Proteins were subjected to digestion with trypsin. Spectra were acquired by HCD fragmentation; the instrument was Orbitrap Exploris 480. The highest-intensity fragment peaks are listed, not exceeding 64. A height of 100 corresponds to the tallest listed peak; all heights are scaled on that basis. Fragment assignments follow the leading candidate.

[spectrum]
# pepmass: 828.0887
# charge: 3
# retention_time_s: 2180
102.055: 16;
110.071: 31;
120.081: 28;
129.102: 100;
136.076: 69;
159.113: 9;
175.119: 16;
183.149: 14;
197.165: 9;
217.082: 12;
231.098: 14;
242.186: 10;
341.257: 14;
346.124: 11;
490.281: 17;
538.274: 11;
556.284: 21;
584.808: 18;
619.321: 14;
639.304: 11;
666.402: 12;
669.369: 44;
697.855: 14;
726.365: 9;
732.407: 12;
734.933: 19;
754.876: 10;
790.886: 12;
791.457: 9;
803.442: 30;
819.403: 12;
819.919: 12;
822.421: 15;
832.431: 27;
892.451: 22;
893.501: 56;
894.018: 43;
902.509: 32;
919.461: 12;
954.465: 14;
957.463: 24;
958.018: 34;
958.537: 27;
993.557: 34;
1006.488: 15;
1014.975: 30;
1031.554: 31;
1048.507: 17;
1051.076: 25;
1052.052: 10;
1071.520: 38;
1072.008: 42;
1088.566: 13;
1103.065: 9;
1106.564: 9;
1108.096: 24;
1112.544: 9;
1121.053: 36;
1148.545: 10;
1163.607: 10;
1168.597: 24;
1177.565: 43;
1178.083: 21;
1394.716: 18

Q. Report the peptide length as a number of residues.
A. 21 residues long.

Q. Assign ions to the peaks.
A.
102.055  imm. E
110.071  imm. H
120.081  imm. F
175.119  y(1)
242.186  b(2)
341.257  b(3)
490.281  y(4)
584.808  y(10)^2
619.321  y(5)
697.855  y(12)^2
726.365  b(12)^2
732.407  y(6)
754.876  y(13)^2
790.886  b(13)^2
803.442  y(7)
819.403  y(14)^2
822.421  precursor-NH3^3
902.509  y(8)
957.463  y(16)^2
1014.975  y(17)^2
1031.554  y(9)
1071.520  y(18)^2
1088.566  b(9)
1112.544  y(19)-NH3^2
1121.053  y(19)^2
1168.597  y(10)
1177.565  y(20)^2
1394.716  y(12)

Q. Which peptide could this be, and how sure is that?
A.
1. KLVIDFEENPEHEVALEFAPR | 90%

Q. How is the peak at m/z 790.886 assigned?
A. The ion b(13)^2 gives the peak at m/z 790.886; it corresponds to the first 13 residues (KLVIDFEENPEHE), charge 2+.

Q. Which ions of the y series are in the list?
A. y1, y4, y5, y6, y7, y8, y9, y10, y12, y13, y14, y16, y17, y18, y19 and y20.

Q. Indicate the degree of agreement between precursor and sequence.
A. The m/z calculates to 828.0919, so the error is -3.9 ppm.

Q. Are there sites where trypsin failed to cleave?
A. 1 missed: after K1.